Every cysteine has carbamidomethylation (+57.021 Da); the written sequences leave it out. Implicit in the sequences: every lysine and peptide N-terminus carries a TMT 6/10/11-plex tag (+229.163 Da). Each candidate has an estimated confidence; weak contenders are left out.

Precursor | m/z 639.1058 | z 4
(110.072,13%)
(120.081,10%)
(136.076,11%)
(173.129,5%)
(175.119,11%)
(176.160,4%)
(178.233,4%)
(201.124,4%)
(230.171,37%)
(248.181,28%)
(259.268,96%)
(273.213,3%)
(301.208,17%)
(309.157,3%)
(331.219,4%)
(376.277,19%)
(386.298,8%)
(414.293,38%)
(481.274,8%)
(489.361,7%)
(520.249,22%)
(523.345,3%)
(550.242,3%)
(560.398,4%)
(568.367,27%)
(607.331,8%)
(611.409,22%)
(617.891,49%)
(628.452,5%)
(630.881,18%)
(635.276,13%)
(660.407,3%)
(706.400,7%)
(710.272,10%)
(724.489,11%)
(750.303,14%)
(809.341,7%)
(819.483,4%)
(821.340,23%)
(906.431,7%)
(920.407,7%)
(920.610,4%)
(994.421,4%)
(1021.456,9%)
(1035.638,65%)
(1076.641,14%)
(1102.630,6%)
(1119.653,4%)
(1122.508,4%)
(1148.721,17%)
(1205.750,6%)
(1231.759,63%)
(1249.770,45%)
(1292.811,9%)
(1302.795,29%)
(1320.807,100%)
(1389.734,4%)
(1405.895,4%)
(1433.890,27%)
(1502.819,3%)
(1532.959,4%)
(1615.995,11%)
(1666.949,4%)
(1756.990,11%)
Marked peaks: 110.07 Imm-H, 173.13 internal VT-CO, 175.12 y1, 201.12 internal VT, 230.17 intact tag, 520.25 y6, 635.28 y7, 724.49 b2, 750.30 y8, 821.34 y9, 920.41 y10, 920.61 b4, 1021.46 y11, 1035.64 b5, 1148.72 b6, 1231.76 b7-H2O, 1249.77 b7, 1292.81 a8, 1302.80 b8-H2O, 1320.81 b8, 1405.90 a9, 1433.89 b9, 1532.96 b10, 1616.00 b11-H2O
Best hit: HKPVDITAIVTVADDGGSSGR (very high, 99%)
Precursor mass error: -0.9 ppm
Intensity explained: 52%
Backbone bonds with an ion: 14 of 20
Species: Bacillus subtilis
Observed mass: 2552.394 Da
Residues whose order the peaks leave open: H1-K2, P3-V4, G16-G20

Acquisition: Species: Bacillus subtilis PY79. Experimental condition: strain: PY79; material: mature spores; extract: high pH reversed-phase peptide fraction; fraction: 5. For digestion, trypsin was used. Run on Orbitrap Fusion.